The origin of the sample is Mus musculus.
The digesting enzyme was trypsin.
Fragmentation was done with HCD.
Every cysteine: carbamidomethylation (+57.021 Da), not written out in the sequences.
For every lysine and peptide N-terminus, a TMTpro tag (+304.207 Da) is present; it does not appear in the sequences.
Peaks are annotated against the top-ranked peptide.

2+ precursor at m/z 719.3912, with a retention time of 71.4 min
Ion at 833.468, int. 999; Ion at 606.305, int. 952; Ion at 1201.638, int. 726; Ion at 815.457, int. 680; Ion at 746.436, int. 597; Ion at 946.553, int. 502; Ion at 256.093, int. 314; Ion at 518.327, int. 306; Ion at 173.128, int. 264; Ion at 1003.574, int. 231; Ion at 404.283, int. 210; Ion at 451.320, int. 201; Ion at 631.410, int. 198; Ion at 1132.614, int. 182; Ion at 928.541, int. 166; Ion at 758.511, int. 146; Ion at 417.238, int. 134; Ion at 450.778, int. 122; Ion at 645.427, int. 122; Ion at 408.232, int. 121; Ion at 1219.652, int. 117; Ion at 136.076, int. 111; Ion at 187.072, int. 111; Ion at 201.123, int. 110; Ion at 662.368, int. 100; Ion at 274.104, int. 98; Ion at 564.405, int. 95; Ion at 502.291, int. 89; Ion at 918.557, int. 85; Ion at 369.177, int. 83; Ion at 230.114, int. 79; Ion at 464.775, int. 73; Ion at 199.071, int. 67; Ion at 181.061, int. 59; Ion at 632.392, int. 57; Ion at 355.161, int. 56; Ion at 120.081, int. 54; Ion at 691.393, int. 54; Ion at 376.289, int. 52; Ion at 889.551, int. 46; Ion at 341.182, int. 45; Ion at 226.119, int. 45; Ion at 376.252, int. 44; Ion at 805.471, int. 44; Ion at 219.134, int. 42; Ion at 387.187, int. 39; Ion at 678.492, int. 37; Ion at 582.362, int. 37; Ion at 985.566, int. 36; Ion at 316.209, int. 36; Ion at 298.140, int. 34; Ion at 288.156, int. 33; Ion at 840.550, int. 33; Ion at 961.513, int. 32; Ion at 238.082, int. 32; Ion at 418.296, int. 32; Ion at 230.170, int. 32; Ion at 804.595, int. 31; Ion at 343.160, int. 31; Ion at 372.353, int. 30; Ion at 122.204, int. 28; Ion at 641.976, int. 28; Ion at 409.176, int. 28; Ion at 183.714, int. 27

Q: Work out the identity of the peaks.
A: b5 = 833.47; b9-H2O = 1201.64; b5-H2O = 815.46; b4 = 746.44; b6 = 946.55; internal GES-H2O = 256.09; b2 = 518.33; b7 = 1003.57; b1 = 404.28; b3 = 631.41; b8 = 1132.61; b6-H2O = 928.54; b9 = 1219.65; internal GE = 187.07; y2-H2O = 201.12; internal GES = 274.10; a6 = 918.56; a1 = 376.29; a5 = 805.47; y2 = 219.13; internal SLGE = 387.19; b7-H2O = 985.57; y3-H2O = 288.16; internal NLD = 343.16

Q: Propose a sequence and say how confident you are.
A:
* VNLDSLGESIS (0.99)